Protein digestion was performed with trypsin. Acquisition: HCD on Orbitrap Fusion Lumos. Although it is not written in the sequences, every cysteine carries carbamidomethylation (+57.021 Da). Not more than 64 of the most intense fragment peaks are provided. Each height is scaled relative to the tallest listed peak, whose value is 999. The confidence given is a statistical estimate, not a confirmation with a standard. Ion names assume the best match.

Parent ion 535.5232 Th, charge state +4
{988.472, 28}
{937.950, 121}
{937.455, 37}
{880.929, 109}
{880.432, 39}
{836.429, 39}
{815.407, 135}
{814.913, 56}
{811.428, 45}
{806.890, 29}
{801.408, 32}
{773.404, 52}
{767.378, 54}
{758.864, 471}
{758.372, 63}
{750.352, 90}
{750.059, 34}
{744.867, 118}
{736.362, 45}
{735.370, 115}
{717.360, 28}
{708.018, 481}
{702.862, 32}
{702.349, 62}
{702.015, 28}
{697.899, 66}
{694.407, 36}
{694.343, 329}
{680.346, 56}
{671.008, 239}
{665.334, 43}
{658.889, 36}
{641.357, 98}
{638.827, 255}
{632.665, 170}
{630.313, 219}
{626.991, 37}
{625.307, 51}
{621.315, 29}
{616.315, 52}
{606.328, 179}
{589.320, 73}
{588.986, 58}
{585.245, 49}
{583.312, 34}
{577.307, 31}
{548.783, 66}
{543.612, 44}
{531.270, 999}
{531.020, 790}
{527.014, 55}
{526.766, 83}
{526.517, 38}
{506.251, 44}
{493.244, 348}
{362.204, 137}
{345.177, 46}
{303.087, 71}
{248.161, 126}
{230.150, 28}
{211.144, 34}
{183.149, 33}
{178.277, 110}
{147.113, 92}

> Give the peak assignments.
147.113 is y1 +K, 248.161 is y2 +T, 362.204 is y3 +N, 493.244 is y4 +M, 606.328 is y5 +L, 735.370 is y6 +E, 588.986 is y14+++, 632.665 is y15+++ +M, 671.008 is y16+++ +D, 638.827 is b10++, 702.862 is b11++ +Q, 767.378 is b12++ +E, 230.150 is y2-H2O, 345.177 is y3-NH3, 717.360 is y6-H2O, 585.245 is b5-NH3, 548.783 is b9-NH3++, 630.313 is b10-NH3++, 694.343 is b11-NH3++, 758.372 is b12-H2O++, 758.864 is b12-NH3++, 814.913 is b13-H2O++, 815.407 is b13-NH3++, 880.432 is b14-H2O++, 880.929 is b14-NH3++, 937.455 is b15-H2O++, 937.950 is b15-NH3++, 988.472 is b16-NH3++, 531.020 is precursor-H2O++++, 531.270 is precursor-NH3++++, 589.320 is y14+++ iso1

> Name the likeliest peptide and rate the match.
QDMARLLREYQELMNTK, probability 0.99